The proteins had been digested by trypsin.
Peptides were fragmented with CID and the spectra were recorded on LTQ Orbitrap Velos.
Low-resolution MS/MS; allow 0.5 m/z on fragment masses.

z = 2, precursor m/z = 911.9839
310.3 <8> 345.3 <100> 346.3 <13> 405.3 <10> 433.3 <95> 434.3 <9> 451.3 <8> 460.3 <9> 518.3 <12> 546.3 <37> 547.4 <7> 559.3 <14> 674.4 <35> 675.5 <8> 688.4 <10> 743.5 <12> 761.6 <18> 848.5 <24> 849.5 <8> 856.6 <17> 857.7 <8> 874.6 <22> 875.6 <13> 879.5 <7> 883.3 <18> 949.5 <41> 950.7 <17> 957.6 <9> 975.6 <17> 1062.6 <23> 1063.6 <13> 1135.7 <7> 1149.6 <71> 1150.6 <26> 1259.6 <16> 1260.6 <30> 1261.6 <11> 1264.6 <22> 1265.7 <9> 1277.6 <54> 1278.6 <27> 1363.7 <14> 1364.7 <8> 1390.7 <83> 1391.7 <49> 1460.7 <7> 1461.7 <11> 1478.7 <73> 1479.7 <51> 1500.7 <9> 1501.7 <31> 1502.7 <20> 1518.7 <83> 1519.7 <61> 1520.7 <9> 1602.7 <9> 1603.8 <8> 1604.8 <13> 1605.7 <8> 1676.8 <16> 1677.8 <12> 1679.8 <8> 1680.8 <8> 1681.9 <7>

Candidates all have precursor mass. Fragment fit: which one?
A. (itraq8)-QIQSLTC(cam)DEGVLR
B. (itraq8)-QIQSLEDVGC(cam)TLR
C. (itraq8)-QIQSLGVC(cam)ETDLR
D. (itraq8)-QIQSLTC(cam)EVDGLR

D: (itraq8)-QIQSLTC(cam)EVDGLR.

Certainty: confident, 99%
Annotated peaks: 345.3 [y3]; 405.3 [a1]; 433.3 [b1]; 434.3 [b1 isotope]; 460.3 [y4]; 518.3 [a2]; 546.3 [b2]; 547.4 [b2 isotope]; 559.3 [y5]; 674.4 [b3]; 675.5 [b3 isotope]; 688.4 [y6]; 743.5 [b4-18]; 761.6 [b4]; 848.5 [y7]; 849.5 [y7 isotope]; 856.6 [b5-18]; 857.7 [b5-18 isotope]; 874.6 [b5]; 875.6 [b5 isotope]; 949.5 [y8]; 950.7 [y8 isotope]; 957.6 [b6-18]; 975.6 [b6]; 1062.6 [y9]; 1063.6 [y9 isotope]; 1135.7 [b7]; 1149.6 [y10]; 1150.6 [y10 isotope]; 1259.6 [y11-18]; 1260.6 [y11-17]; 1261.6 [y11-17 isotope]; 1264.6 [b8]; 1265.7 [b8 isotope]; 1277.6 [y11]; 1278.6 [y11 isotope]; 1363.7 [b9]; 1364.7 [b9 isotope]; 1390.7 [y12]; 1391.7 [y12 isotope]; 1460.7 [b10-18]; 1461.7 [b10-17]; 1478.7 [b10]; 1479.7 [b10 isotope]